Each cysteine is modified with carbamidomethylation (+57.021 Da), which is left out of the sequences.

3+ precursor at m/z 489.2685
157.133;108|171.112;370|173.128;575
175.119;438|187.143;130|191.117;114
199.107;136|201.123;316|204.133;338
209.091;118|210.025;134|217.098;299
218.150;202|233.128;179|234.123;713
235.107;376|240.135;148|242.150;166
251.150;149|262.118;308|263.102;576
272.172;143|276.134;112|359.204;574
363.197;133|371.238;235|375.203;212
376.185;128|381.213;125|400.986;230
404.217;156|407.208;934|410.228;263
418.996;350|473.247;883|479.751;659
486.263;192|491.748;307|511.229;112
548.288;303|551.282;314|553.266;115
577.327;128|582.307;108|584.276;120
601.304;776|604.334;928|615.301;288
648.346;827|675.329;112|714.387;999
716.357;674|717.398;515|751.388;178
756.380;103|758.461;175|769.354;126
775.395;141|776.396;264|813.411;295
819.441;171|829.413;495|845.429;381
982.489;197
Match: AVSLLHMHTITSR
Match confidence: very high
Formula: C63H108N20O18S; Theoretical neutral mass: 1464.7871 Da; Precursor error: -2.3 ppm; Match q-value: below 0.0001; Stretches of unproven order: A1-V2, S3-L4, T9-I10, T11-S12
Fragment annotation: 175.12 is y1; 363.20 is y3; 577.33 is y5; 714.39 is y6; 845.43 is y7; 982.49 is y8; 491.75 is y8^2; 548.29 is y9^2; 648.35 is y11^2; 171.11 is b2; 240.14 is b3-H2O
Probable second peptide in the scan: FDLQNPSR [z=2] - 263.10 is b2; 359.20 is y3; 376.19 is b3; 473.25 is y4; 601.30 is y5; 829.41 is y7

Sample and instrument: Sample from Cricetulus griseus. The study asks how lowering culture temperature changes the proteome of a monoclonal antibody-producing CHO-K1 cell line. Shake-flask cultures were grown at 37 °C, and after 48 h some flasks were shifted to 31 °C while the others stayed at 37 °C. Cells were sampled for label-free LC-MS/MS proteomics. The sample: strain: CHO-K1 (monoclonal antibody producing); material: cells; medium: SFM-II; treatment: 37 °C (no shift). Proteins were cut into peptides with trypsin. Instrument used: Orbitrap Eclipse. Fragmentation used: HCD.